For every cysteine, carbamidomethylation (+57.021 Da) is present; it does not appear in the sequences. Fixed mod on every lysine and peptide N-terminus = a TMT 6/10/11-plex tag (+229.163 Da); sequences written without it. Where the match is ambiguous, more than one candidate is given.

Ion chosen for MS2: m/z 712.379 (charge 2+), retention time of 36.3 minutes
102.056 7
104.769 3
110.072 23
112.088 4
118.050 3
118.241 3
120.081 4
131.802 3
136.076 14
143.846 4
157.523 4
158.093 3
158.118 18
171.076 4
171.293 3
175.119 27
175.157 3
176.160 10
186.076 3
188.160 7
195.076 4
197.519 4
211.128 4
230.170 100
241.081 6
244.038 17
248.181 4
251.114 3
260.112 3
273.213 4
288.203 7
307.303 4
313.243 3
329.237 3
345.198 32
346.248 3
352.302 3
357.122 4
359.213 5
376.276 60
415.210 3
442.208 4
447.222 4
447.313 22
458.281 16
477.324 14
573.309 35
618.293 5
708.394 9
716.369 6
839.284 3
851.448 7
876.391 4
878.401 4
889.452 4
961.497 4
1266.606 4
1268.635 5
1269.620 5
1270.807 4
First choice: DLDE(me)CATK (prob. 0.90)
Formula: C54[13C]8H104N12[15N]2O21S
Intensity explained: 48%
Cleavages seen: 7 of 7
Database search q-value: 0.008
Source protein: Fibrillin-1 (Fbn1, Q61554)
Location: 2487-2494
Measured neutral mass: 1422.743 Da
Stretches of unproven order: none
What each peak is: 230.17 = cleaved tag; 345.20 = b1; 376.28 = y1; 458.28 = b2; 477.32 = y2; 573.31 = b3; 708.39 = y4; 716.37 = b4; 851.45 = y5; 876.39 = b5

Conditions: The biological source of the sample is Mus musculus. Recorded for this sample: strain: C57BL/6 background; material: tibialis anterior muscle; health: mixed: healthy and Duchenne muscular dystrophy models; time: 16 weeks of age; multiplexed genotypes: wild type, mdx, mdx52 (3 mice each); fraction: IEF fraction 23. Digestion of the proteins employed trypsin. The spectra come from Q Exactive, and fragmentation was by HCD.